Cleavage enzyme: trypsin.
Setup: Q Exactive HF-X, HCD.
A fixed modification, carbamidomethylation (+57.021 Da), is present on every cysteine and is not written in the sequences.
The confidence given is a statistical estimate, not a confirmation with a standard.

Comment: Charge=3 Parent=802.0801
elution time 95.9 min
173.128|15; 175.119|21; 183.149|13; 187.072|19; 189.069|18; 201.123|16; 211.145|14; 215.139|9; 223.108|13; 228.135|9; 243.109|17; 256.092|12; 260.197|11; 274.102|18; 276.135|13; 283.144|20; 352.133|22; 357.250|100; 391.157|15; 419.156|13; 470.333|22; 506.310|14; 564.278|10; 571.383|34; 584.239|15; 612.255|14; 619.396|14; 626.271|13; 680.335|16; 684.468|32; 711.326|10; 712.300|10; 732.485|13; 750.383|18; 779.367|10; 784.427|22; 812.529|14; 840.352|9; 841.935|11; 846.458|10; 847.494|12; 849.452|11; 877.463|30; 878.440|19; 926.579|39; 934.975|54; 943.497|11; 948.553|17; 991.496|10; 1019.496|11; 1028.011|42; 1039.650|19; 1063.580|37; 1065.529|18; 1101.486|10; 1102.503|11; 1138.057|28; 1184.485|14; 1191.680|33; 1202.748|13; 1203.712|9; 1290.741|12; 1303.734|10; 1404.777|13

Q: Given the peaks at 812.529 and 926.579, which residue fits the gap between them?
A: The interval measures 114.050 and matches asparagine (N), residue mass 114.043.

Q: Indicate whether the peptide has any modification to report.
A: The answer is no.

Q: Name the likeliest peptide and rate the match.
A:
1) ADSYFQQNFTYLNQITLPLK (high)

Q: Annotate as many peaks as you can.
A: y(3) at 357.25; y(8) at 926.58; y(5) at 571.38; y(6) at 684.47; y(4) at 470.33; y(9) at 1039.65; b(2) at 187.07; b(3) at 274.10; b(5) at 584.24; y(7) at 812.53; b(10)-H2O at 1184.49; b(4)-H2O at 419.16; b(3)-H2O at 256.09; y(2) at 260.20; b(6) at 712.30; b(7) at 840.35
Probable second peptide in the scan: MGYWDADYNVKDTDILALFR [z=3] - y(1) at 175.12; b(2) at 189.07; b(3) at 352.13; y(4) at 506.31; y(5) at 619.40; y(8) at 948.55; y(9) at 1063.58; y(10) at 1191.68; y(11) at 1290.74; y(12) at 1404.78